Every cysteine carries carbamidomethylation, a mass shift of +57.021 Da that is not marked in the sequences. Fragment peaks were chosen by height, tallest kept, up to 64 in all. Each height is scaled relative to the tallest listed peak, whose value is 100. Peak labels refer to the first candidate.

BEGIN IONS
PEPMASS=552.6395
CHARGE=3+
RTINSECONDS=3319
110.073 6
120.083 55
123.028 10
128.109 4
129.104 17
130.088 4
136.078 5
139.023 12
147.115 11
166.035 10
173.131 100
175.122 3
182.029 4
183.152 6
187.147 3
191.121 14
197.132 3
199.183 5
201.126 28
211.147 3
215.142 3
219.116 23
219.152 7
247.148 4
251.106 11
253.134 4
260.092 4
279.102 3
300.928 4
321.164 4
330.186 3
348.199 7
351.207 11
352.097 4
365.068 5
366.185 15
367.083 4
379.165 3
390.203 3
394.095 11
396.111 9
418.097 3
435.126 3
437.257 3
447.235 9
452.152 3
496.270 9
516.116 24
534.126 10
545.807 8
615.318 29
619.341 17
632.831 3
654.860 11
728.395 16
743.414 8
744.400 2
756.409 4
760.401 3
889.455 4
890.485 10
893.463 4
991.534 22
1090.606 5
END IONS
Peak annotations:
ion	m/z
y1+	147.115
y3+	390.203
y5+	615.318
y6+	743.414
y7+	890.485
y8+	991.534
y8++	496.270
y9+	1090.606
y9++	545.807
y10++	619.341
y11++	654.860
y12++	728.395
b2+	201.126
b3+	348.199
y1-H2O+	129.104
y1-NH3+	130.088
b3-H2O+	330.186
a2+	173.131
internal FA-CO	191.121
internal FA	219.116
internal FV-CO	219.152
internal FV	247.148
internal FAF	366.185
immonium F	120.083
Peptide matches:
* SLFAFVTFKPQNEK (99%)
Elemental formula: C79H118N18O21 | Theoretical neutral mass: 1654.8719 Da | Precursor error: +14.9 ppm | Matched intensity: 65% | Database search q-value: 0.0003

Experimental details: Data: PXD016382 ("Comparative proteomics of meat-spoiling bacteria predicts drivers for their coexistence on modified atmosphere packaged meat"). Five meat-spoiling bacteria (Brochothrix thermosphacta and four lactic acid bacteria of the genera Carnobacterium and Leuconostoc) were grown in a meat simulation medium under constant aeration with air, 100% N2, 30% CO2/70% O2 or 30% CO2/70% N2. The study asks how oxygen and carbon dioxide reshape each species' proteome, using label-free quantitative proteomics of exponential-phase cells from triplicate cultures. Conditions of this sample: material: bacterial cells; medium: meat simulation medium; time: exponential growth phase. Digestion: trypsin. Mass spectrometer Q Exactive HF-X, fragmentation HCD.